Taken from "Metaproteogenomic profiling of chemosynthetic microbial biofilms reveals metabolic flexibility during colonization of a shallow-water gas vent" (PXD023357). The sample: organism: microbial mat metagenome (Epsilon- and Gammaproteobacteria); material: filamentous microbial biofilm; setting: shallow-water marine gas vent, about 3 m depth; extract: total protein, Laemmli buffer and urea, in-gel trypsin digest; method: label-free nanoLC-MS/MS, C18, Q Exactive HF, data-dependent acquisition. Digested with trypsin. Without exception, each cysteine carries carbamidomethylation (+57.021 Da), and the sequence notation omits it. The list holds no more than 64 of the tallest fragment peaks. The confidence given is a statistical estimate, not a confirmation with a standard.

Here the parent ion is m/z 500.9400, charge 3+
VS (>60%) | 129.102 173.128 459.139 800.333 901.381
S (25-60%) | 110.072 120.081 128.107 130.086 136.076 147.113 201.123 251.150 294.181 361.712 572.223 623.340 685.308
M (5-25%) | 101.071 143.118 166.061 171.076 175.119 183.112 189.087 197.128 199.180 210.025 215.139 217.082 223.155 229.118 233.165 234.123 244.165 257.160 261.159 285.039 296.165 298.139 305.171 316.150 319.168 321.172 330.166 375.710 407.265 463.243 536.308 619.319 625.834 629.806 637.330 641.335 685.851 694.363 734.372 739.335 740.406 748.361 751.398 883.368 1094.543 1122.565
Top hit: IHKEELQSEIFK
Est. probability: 0.99
PTMs: none | Chemical formula: C68H109N17O21 | Theoretical neutral mass: 1499.7984 Da | Intensity explained: 38% | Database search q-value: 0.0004
Marked peaks: 147.113 -> y1 +K | 294.181 -> y2 +F | 407.265 -> y3 +I | 536.308 -> y4 +E | 623.340 -> y5 +S | 751.398 -> y6 +Q | 1122.565 -> y9 +EEL | 625.834 -> y10^2+ +K | 694.363 -> y11^2+ +H | 463.243 -> y11^3+ | 251.150 -> b2 +IH | 637.330 -> b5 +KEE | 319.168 -> b5^2+ | 375.710 -> b6^2+ +L | 1094.543 -> b9 +QSE | 129.102 -> y1-H2O | 130.086 -> y1-NH3 | 734.372 -> y6-NH3 | 685.851 -> y11-NH3^2+ | 619.319 -> b5-H2O | 223.155 -> a2 | 330.166 -> internal SEI | 101.071 -> imm Q | 110.072 -> imm H | 120.081 -> imm F